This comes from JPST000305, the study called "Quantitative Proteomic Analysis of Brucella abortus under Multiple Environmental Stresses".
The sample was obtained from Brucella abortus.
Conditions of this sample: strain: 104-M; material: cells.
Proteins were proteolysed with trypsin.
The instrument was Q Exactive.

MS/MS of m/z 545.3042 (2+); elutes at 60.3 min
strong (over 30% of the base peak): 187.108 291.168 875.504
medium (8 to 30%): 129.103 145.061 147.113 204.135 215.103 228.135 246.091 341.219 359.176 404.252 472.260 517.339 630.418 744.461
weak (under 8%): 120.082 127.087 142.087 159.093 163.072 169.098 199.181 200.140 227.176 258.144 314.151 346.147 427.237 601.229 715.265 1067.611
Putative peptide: DVMNILISGK
Chance of being right: 0.99
Theoretical neutral mass: 1088.5900 Da | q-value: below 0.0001 | Protein: Endolytic murein transglycosylase (mltG, Q57EQ5) | Species: Brucella abortus
Ion assignments: 147.113 is y1; 204.135 is y2; 291.168 is y3; 404.252 is y4; 517.339 is y5; 630.418 is y6; 744.461 is y7; 875.504 is y8; 215.103 is b2; 346.147 is b3; 129.103 is y1-H2O; 187.108 is a2; 145.061 is SG internal; 199.181 is IL-CO internal; 200.140 is NI-CO internal; 227.176 is IL internal; 228.135 is NI internal; 246.091 is MN internal; 258.144 is ISG internal; 341.219 is NIL internal; 359.176 is MNI internal; 472.260 is MNIL internal